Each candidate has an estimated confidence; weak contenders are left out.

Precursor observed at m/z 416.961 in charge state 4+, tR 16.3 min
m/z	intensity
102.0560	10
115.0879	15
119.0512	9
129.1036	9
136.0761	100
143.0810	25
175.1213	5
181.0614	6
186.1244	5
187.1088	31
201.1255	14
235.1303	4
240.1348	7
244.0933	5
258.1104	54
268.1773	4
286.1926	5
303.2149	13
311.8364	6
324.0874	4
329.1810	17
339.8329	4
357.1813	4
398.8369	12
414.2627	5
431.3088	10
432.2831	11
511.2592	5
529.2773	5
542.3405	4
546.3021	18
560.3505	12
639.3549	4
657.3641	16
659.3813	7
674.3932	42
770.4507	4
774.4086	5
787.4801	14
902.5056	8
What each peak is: imm(E) (102.0560) | a2 (115.0879) | y1-18 (129.1036) | imm(Y) (136.0761) | b2 (143.0810) | internal NE (244.0933) | b3 (258.1104) | y2 (303.2149) | a4 (329.1810) | b4 (357.1813) | y3 (431.3088) | y4-18 (542.3405) | y4 (560.3505) | y5-17 (657.3641) | y5 (674.3932) | y6-17 (770.4507) | y6 (787.4801) | y7 (902.5056)
Ranking: {"AADVYNEDINEKRK": "99%"}
Modified residues: none; Bonds covered: 9 of 13; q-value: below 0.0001; Protein: 3-oxoacyl-(Acyl-carrier-protein) synthase (Cgl0836, Q8NS46); Precursor neutral mass: 1663.815 Da; Residues the ladder does not order: Y5-E7, R13-K14

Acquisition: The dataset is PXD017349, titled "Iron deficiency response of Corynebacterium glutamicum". Taxon: Corynebacterium glutamicum ATCC 13032. The protein sample was treated with trypsin for digestion. Instrument: TripleTOF 6600.